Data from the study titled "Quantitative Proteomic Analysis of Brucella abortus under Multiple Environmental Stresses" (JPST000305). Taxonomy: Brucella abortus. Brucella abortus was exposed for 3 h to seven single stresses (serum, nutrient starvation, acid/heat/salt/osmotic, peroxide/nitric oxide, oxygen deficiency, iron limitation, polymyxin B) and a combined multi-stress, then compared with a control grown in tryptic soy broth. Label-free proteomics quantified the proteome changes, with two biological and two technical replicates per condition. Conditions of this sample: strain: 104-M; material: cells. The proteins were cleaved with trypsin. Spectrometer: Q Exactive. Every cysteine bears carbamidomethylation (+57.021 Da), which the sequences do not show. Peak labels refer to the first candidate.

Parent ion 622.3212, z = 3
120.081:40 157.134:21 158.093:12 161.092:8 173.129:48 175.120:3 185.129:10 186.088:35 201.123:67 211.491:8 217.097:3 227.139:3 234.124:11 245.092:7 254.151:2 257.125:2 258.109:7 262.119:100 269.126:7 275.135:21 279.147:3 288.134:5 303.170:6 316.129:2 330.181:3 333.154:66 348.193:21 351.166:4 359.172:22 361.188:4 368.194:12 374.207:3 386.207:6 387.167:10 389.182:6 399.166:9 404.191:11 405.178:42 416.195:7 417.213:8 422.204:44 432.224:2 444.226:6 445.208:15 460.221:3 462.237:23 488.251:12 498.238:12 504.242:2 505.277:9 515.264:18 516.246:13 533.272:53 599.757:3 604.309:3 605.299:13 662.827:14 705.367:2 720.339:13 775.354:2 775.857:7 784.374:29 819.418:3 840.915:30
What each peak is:
175.120  y1 +R
705.367  y6
819.418  y7 +N
662.827  y11++
720.339  y12++ +D
784.374  y13++ +Q
840.915  y14++ +I
185.129  b2 +AI
158.093  y1-NH3
330.181  y3-NH3
775.857  y13-NH3++
515.264  b9-NH3++
157.134  a2
Proposed sequence: AIIQDDRPHNAWTTAR
Reliability: probable
Calculated mass: 1863.9340 Da | Share of listed intensity explained: 16% | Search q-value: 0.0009 | Protein's organism: Brucella abortus | Observed mass: 1863.942 Da | Order taken from the database: A1-I2, D6-H9, A11-A15